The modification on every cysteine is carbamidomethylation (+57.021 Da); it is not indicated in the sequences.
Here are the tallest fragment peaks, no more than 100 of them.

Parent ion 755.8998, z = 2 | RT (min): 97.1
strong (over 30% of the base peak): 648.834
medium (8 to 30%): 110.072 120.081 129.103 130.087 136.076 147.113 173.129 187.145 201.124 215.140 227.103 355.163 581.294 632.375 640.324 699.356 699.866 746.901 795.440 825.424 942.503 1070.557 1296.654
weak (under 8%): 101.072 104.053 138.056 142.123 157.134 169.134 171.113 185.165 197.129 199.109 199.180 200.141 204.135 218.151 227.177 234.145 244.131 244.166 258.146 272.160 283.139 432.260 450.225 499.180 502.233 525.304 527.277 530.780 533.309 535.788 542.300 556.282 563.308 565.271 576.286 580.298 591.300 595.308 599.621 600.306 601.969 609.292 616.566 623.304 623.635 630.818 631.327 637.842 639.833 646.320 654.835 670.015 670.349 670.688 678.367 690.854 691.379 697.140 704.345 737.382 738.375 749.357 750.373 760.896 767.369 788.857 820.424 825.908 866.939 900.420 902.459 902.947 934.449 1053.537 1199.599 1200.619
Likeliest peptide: LTPEQFYVTREK 0.99
Mods: none; Calculated mass: 1509.7827 Da; Precursor mass error: +1.5 ppm; Protein: Methionine-R-sulfoxide reductase B2, mitochondrial (MSRB2, Q9Y3D2); Taxon: Homo sapiens; Observed mass: 1509.785 Da; Residues whose order the peaks leave open: R10-E11
Ion assignments:
101.07 imm(Q)
120.08 imm(F)
129.10 y_1-18
130.09 y_1-17
136.08 imm(Y)
147.11 y_1
171.11 internal-TP-28
173.13 internal-VT-28
187.15 a_2
197.13 b_2-18
199.11 internal-TP
201.12 internal-VT
215.14 b_2
227.10 internal-PE
258.15 y_2-18
355.16 internal-PEQ
432.26 y_3
502.23 internal-PEQF
527.28 y_8-17^2
533.31 y_4
535.79 y_8^2
591.30 y_9-18^2
600.31 y_9^2
632.38 y_5
639.83 y_10-18^2
640.32 y_10-17^2
648.83 y_10^2
690.85 y_11-17^2
699.36 y_11^2
746.90 prec-18^2
795.44 y_6
942.50 y_7
1053.54 y_8-17
1070.56 y_8
1199.60 y_9
1296.65 y_10

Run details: The sample originates from Homo sapiens. Recorded for this sample: method: Q Exactive, LC-MS/MS. The digesting enzyme was trypsin. Fragmentation mode: HCD.